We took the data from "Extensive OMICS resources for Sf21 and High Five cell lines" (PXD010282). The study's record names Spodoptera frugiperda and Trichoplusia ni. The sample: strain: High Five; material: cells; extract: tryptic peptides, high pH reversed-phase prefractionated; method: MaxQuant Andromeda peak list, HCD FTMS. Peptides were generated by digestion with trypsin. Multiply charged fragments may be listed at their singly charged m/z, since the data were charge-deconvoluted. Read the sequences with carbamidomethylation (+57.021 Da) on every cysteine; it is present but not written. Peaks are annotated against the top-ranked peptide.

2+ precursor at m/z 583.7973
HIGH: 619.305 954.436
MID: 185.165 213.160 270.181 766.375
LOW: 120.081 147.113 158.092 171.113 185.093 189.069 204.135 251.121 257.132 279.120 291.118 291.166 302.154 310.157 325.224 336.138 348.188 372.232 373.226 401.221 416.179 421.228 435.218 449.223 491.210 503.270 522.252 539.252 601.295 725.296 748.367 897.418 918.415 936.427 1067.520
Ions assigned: 147.113 = y1+ | 204.135 = y2+ | 291.166 = y3+ | 348.188 = y4+ | 435.218 = y5+ | 522.252 = y6+ | 619.305 = y7+ | 310.157 = y7++ | 766.375 = y8+ | 897.418 = y9+ | 954.436 = y10+ | 1067.520 = y11+ | 213.160 = b2+ | 270.181 = b3+ | 401.221 = b4+ | 601.295 = y7-H2O+ | 748.367 = y8-H2O+ | 936.427 = y10-H2O+ | 185.165 = a2+ | 373.226 = a4+ | 171.113 = internal-LG | 185.093 = internal-PS | 189.069 = internal-GM | 302.154 = internal-LGM | 336.138 = internal-GMF | 416.179 = internal-PSSGS | 449.223 = internal-LGMF | 120.081 = imm. F
Rank 1: VLGMFPSSGSGK
Estimated probability: 0.99
Competing matches: none close
Modified residues: none
Calculated mass: 1165.5801 Da
Intensity explained: 94%
Bonds covered: 11 of 11
Order not fixed by the main ion series: none